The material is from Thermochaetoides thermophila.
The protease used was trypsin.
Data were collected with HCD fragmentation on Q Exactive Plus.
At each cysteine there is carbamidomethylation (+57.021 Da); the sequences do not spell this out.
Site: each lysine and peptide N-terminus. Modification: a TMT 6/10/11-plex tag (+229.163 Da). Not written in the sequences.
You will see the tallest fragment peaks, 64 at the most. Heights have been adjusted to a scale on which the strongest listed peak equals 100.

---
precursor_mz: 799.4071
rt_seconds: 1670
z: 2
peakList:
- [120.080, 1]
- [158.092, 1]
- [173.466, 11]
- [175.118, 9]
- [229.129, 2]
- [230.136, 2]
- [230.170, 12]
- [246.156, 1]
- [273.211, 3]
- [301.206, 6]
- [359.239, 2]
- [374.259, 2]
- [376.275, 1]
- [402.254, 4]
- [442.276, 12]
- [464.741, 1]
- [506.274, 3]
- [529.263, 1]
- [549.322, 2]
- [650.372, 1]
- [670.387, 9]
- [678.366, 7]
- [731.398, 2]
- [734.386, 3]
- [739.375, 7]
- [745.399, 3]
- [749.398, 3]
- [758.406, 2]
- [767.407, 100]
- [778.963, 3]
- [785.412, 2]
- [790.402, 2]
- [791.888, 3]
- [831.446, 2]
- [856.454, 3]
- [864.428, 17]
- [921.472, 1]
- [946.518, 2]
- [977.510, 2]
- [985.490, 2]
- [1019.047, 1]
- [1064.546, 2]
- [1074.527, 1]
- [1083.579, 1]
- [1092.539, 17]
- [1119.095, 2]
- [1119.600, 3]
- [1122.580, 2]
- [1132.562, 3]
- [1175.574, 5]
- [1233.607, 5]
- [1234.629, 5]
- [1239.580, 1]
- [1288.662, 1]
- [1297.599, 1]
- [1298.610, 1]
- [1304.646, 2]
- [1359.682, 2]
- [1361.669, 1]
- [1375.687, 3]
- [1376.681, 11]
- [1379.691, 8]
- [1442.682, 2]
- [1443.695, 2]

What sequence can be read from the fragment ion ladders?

Since the precursor at m/z 799.4071 has charge 2+, its neutral mass is 1596.800 Da.

Take water plus a proton (19.018) as the start and read the y series from the C-terminus:
y1 175.118: +156.100 = R
y2 246.156: +71.038 = A
y3 359.239: +113.083 = L/I
y4 506.274: +147.035 = M(+15.99)
y6 734.386: +228.112 = tentatively D + L/I, or E + V, or M + P, order unknown
y? 1297.599: +563.213 = an open gap
MH+ minus the last y ion: 300.21 = A with the terminal +229.16

Here is the b series, read from the N-terminus and starting from a proton (1.007):
b1 301.206: +300.199 = A with the terminal +229.16
b2 402.254: +101.048 = T
b3 549.322: +147.068 = F
b4 678.366: +129.044 = E
b5 749.398: +71.032 = A
b6 864.428: +115.030 = D
b7 977.510: +113.082 = L/I
b8 1092.539: +115.029 = D
b9 1239.580: +147.041 = M(+15.99)
What remains between the final b ion and the whole peptide (MH+, less water)? 340.22 = an open gap

The peptide comes out as ATFEADLDM[+15.9949]IAR, calculated mass 1596.802 Da. These steps cannot tell L from I.

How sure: confident, 99%
Ions assigned:
* 120.08 = imm. F
* 158.09 = y1-NH3
* 175.12 = y1
* 229.13 = y2-NH3
* 230.17 = cleaved tag
* 246.16 = y2
* 273.21 = a1
* 301.21 = b1
* 359.24 = y3
* 374.26 = a2
* 402.25 = b2
* 442.28 = y4-CH4SO
* 506.27 = y4
* 549.32 = b3
* 650.37 = a4
* 670.39 = y6-CH4SO
* 678.37 = b4
* 731.40 = b5-H2O
* 734.39 = y6
* 749.40 = b5
* 767.41 = p-CH4SO++
* 785.41 = y7-CH4SO
* 790.40 = p-H2O++
* 856.45 = y8-CH4SO
* 864.43 = b6
* 977.51 = b7
* 985.49 = y9-CH4SO
* 1064.55 = a8
* 1074.53 = b8-H2O
* 1092.54 = b8
* 1132.56 = y10-CH4SO
* 1175.57 = b9-CH4SO
* 1233.61 = y11-CH4SO
* 1239.58 = b9
* 1288.66 = b10-CH4SO
* 1297.60 = y11
* 1298.61 = y11 iso1